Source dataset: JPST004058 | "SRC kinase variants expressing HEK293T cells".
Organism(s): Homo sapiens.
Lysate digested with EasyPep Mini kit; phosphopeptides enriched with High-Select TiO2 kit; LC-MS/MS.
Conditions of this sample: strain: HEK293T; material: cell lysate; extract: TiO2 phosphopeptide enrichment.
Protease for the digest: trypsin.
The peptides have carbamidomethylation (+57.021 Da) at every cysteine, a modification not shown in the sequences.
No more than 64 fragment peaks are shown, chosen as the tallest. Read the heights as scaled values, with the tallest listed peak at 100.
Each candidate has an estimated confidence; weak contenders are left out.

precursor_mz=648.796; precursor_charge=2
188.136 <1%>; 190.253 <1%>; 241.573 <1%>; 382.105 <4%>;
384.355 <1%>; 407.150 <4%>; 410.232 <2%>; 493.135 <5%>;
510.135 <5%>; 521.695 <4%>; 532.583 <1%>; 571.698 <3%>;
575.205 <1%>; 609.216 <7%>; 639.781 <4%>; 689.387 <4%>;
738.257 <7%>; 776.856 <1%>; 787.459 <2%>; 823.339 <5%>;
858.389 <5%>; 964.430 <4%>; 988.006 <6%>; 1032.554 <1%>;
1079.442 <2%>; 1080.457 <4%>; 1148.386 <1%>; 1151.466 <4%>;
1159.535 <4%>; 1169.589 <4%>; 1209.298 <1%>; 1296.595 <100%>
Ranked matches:
#1 HY[+79.9663]EVEILDAK: 0.99
Calculated monoisotopic mass: 1295.5799 Da; Intensity explained: 67%; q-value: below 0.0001; Organism: Homo sapiens
Assigned peaks: 510.135 = b3; 609.216 = b4; 639.781 = precursor-H2O²⁺; 738.257 = b5; 787.459 = y7; 964.430 = b7; 1079.442 = b8; 1159.535 = y9; 1296.595 = precursor